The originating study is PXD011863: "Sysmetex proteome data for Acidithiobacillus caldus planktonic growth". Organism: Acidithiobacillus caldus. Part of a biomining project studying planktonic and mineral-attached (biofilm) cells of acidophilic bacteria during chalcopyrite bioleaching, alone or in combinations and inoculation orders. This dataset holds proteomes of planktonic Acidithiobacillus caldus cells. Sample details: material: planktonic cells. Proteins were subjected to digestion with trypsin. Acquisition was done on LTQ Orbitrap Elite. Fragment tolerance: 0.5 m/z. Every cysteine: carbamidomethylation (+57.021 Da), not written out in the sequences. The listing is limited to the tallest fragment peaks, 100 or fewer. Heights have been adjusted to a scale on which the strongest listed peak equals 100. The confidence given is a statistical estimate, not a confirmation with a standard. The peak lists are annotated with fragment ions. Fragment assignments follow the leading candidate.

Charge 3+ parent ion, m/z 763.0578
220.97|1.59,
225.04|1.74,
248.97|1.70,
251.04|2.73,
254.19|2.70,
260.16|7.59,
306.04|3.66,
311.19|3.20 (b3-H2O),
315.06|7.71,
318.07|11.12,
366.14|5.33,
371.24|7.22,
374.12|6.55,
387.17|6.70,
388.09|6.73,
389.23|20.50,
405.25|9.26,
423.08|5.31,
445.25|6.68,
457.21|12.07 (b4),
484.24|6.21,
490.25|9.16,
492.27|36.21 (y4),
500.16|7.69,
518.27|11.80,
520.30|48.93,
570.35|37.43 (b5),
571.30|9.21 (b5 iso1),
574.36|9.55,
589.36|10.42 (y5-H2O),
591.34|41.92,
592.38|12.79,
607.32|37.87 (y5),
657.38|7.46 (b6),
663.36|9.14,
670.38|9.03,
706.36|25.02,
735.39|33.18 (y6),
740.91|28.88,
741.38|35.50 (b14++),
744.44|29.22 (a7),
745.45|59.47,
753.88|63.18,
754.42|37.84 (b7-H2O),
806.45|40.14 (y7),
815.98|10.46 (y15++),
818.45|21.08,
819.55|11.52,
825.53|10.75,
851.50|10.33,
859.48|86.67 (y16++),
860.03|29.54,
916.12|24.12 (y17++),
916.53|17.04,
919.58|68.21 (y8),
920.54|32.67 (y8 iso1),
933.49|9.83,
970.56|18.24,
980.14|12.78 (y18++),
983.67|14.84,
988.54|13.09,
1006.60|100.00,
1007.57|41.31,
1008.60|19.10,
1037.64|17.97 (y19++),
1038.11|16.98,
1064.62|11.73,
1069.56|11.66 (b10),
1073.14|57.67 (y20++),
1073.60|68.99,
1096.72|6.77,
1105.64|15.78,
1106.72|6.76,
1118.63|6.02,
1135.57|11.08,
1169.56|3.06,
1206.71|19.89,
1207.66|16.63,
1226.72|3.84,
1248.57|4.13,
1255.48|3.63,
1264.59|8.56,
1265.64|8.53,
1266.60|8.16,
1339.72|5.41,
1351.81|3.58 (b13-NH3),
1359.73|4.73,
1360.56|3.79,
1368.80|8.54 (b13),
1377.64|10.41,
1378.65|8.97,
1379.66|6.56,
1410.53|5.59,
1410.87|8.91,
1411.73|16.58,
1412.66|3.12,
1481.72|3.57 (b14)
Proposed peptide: [Carbamyl]-VADQISDAILDAILAQDPYGR
Probability correct: 90%
Other possibilities: none in contention
Calculated mass: 2286.1492 Da | Intensity explained: 38% | Cleavages seen: 12 of 20 | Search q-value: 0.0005 | Observed mass: 2286.152 Da | Order taken from the database: D7-L10, D11-I13, P18-R21